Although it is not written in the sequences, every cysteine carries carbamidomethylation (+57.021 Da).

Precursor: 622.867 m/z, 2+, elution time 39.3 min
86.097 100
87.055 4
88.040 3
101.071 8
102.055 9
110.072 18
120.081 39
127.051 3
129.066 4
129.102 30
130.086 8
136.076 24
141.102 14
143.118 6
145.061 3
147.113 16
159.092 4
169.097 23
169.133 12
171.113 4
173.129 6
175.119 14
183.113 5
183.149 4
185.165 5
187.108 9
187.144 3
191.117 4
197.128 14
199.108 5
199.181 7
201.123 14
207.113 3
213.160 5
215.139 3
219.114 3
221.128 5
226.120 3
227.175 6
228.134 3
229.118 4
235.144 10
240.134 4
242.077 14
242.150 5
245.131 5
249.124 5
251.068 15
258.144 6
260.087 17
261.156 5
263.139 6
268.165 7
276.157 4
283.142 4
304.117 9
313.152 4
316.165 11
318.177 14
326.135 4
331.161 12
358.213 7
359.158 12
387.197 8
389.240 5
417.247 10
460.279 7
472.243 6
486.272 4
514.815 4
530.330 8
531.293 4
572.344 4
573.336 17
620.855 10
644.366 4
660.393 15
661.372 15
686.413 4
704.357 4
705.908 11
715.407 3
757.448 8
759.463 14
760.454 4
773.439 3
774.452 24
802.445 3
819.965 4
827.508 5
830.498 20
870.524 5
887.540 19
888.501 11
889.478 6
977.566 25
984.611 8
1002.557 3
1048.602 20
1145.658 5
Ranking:
1) VPAFAVSLALEK [99%]
Matched intensity: 40%
Bonds covered: 10 of 11
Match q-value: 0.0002
Precursor neutral mass: 1243.719 Da
What each peak is:
147.113 → y1
276.157 → y2
389.240 → y3
460.279 → y4
660.393 → y6
759.463 → y7
830.498 → y8
977.566 → y9
1048.602 → y10
1145.658 → y11
573.336 → y11++
197.128 → b2
268.165 → b3
486.272 → b5
129.102 → y1-H2O
130.086 → y1-NH3
258.144 → y2-H2O
169.133 → a2
316.165 → int. PAF
86.097 → imm(L/I)
102.055 → imm(E)
120.081 → imm(F)
Likely co-fragmented peptide: GSDVIIMLVGNK, 2+, precursor 623.35. Ions: b2 145.061, b3 260.087, y2 261.156, y3 318.177, b4 359.158, y4 417.247, b5 472.243, y5 530.330, y6 661.372, y7 774.452, y8 887.540

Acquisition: organism=Pocillopora acuta. Sample details: material: whole larvae (pool of 10); time: stage 4 settler. Digestion enzyme: trypsin. Instrument used: Q Exactive HF. Fragmentation used: HCD.